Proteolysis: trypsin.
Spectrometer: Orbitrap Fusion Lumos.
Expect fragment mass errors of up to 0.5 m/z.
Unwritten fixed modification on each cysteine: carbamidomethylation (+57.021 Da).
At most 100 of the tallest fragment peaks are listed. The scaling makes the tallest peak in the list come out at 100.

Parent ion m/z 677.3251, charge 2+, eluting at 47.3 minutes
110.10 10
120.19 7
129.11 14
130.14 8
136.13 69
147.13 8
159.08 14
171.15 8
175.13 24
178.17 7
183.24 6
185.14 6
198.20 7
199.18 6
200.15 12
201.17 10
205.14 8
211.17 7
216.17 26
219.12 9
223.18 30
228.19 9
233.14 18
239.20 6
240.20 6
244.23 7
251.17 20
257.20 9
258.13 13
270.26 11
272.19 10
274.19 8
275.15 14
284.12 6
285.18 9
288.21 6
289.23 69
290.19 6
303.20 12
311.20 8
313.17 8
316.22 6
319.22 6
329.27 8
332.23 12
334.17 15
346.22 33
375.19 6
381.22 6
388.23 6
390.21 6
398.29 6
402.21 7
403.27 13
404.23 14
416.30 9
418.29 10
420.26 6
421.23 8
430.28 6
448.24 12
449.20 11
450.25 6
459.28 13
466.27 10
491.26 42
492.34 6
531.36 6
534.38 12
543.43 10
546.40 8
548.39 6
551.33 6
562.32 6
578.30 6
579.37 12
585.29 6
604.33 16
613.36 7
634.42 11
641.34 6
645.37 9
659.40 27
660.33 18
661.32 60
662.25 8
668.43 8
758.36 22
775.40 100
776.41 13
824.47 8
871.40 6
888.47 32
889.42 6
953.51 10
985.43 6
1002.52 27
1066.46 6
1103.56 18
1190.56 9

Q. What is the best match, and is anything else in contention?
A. YSTNLNGLSDNR (99%)

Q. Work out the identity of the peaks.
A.
  175.13 y1
  223.18 a2
  233.14 b2-H2O
  251.17 b2
  272.19 y2-NH3
  289.23 y2
  334.17 b3-H2O
  388.23 y7^2+
  404.23 y3
  448.24 b4-H2O
  466.27 b4
  491.26 y4
  492.34 y4 iso1
  551.33 a5
  562.32 b5-NH3
  579.37 b5
  604.33 y5
  661.32 y6
  662.25 y6 iso1
  668.43 parent-H2O^2+
  758.36 y7-NH3
  775.40 y7
  776.41 y7 iso1
  871.40 y8-NH3
  888.47 y8
  889.42 y8 iso1
  985.43 y9-NH3
  1002.52 y9
  1103.56 y10
  1190.56 y11

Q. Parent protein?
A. Uncharacterized protein (SPN3US_0169, G5DER2), residues 518 to 529.